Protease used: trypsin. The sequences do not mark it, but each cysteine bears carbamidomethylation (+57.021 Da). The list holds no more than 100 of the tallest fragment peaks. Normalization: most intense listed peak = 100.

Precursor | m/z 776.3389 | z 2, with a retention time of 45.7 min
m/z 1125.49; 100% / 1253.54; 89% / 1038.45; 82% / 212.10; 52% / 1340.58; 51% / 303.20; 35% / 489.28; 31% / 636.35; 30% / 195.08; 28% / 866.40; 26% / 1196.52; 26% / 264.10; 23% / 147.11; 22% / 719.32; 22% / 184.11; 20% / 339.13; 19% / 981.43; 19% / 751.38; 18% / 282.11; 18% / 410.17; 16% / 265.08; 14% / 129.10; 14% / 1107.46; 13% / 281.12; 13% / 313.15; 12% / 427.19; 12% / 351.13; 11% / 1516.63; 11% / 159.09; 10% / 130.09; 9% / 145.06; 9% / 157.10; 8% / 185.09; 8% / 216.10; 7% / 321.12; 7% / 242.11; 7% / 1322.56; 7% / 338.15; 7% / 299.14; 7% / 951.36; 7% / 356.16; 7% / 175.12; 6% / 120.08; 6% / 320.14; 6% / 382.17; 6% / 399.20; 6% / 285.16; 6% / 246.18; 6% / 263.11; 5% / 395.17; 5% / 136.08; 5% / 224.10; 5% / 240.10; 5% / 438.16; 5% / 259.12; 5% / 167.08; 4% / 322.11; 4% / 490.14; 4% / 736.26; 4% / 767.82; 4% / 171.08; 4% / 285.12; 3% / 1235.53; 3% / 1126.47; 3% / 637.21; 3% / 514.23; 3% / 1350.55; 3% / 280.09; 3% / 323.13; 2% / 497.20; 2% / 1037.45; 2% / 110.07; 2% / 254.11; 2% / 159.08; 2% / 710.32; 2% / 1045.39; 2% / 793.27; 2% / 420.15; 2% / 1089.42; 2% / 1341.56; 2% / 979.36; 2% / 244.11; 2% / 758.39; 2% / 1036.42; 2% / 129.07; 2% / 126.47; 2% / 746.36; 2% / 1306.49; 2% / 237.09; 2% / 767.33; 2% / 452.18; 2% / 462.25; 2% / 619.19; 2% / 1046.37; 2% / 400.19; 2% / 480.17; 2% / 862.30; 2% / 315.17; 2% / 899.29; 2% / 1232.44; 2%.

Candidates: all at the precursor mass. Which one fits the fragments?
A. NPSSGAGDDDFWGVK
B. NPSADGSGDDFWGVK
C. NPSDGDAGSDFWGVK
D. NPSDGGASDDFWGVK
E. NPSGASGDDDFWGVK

E, peptide NPSGASGDDDFWGVK.

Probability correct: 0.99
Identified fragments: {"imm F": 120.08, "internal GA": 129.07, "y1-18": 129.10, "y1-17": 130.09, "internal SG": 145.06, "y1": 147.11, "internal GV": 157.10, "internal AS": 159.08, "imm W": 159.09, "internal PS-18": 167.08, "a2": 184.11, "internal PS": 185.09, "b2-17": 195.08, "b2": 212.10, "internal SGA": 216.10, "internal PSG-18": 224.10, "internal PSG": 242.11, "internal WG": 244.11, "y2": 246.18, "b3-18": 281.12, "b3-17": 282.11, "b3": 299.14, "y3": 303.20, "internal PSGA": 313.15, "b4-18": 338.15, "b4-17": 339.13, "b4": 356.16, "a5": 399.20, "internal PSGAS": 400.19, "b5-17": 410.17, "b5": 427.19, "y4": 489.28, "b6-17": 497.20, "b6": 514.23, "y5": 636.35, "y14-18^2": 710.32, "y14^2": 719.32, "y6": 751.38, "p-18^2": 767.33, "p-17^2": 767.82, "y7": 866.40, "y8": 981.43, "y9": 1038.45, "b11-18": 1045.39, "b11-17": 1046.37, "y10": 1125.49, "y11": 1196.52, "b12-17": 1232.44, "y12-18": 1235.53, "y12": 1253.54, "b13": 1306.49, "y13-18": 1322.56, "y13": 1340.58}